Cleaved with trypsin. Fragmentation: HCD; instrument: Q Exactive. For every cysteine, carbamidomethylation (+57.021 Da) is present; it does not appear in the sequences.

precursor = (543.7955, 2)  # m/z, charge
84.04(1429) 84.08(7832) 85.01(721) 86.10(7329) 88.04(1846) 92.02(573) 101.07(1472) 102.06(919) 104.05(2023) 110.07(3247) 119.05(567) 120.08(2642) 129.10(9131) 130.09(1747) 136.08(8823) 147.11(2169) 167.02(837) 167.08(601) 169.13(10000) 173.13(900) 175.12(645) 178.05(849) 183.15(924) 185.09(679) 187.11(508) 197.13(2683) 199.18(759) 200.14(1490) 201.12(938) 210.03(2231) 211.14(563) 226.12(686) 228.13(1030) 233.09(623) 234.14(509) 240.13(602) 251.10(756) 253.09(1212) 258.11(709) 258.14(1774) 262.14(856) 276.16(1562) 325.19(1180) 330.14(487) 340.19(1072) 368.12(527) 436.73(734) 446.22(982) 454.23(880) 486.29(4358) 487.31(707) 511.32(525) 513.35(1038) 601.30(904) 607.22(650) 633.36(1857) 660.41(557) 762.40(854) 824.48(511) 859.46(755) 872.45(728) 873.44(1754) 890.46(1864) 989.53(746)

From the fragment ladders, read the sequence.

Precursor m/z = 543.7955, charge = 2+, neutral mass = 1085.576 Da.

y series, C-terminal end first, starting from the mass of water plus a proton (19.018):
y1 147.11: +128.09 = K
y2 276.16: +129.05 = E
y4 486.29: +210.13 = a gap, perhaps L/I + P
y5 633.36: +147.07 = F
y6 762.40: +129.04 = E
y7 890.46: +128.06 = Q
y8 989.53: +99.07 = V
Going from the last y ion to the whole peptide (MH+): 97.05 = P

Beginning at a proton (1.007), read the b ions from the N-terminus:
b2 197.13: +196.12 = a gap, perhaps P + V
b3 325.19: +128.06 = Q
b4 454.23: +129.04 = E
b5 601.30: +147.07 = F

Result: PVQEF<gap 210.13>EK, incomplete where a mass is shown.

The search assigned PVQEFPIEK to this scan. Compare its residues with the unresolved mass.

210.13 = PI (calculated 210.137)
The peptide's calculated mass is 1085.576 Da.

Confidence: 0.99
Peak identities:
- 147.11: y1+
- 276.16: y2+
- 486.29: y4+
- 633.36: y5+
- 762.40: y6+
- 890.46: y7+
- 989.53: y8+
- 197.13: b2+
- 325.19: b3+
- 454.23: b4+
- 601.30: b5+
- 129.10: y1-H2O+
- 130.09: y1-NH3+
- 258.14: y2-H2O+
- 872.45: y7-H2O+
- 873.44: y7-NH3+
- 436.73: y7-H2O++
- 169.13: a2+
- 183.15: PI-CO internal
- 200.14: VQ-CO internal
- 211.14: PI internal
- 228.13: VQ internal
- 258.11: QE internal
- 340.19: PIE internal
- 84.04: E-H2O immonium
- 84.08: K-NH3 immonium
- 86.10: L/I immonium
- 101.07: Q immonium
- 102.06: E immonium
- 120.08: F immonium